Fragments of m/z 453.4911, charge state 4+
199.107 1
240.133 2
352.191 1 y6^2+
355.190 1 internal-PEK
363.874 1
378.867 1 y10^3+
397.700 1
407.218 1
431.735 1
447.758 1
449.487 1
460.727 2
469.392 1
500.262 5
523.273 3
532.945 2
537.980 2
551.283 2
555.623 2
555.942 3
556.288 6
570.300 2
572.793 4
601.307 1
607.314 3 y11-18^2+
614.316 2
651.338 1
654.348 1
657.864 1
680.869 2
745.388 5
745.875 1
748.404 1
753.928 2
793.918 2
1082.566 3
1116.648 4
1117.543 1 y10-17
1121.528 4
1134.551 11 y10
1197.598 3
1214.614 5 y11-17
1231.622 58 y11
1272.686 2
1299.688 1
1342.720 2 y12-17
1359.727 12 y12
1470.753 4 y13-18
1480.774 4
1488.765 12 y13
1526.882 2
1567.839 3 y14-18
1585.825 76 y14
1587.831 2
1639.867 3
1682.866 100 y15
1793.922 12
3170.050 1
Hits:
#1 KPPEKPSKSERVRGES (probable, 90%)
Modifications: none
Chemical formula: C76H131N25O26
Matched intensity: 73%
Backbone bonds with an ion: 7 of 15
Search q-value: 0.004
Precursor neutral mass: 1809.935 Da

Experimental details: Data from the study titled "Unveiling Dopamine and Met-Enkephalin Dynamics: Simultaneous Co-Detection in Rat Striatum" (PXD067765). Organism of origin: Rattus norvegicus. Fast-scan cyclic voltammetry at carbon microelectrodes was used to co-detect dopamine and met-enkephalin release in rat striatal slices under electrical stimulation of varying parameters. Peptides released from slices were captured on C18 microbeads and analysed by mass spectrometry to validate the enkephalin signals. The sample: material: striatal slice releasate; extract: C18 microbead capture. These peptides were analyzed without prior protease digestion. Recorded on timsTOF Pro 2.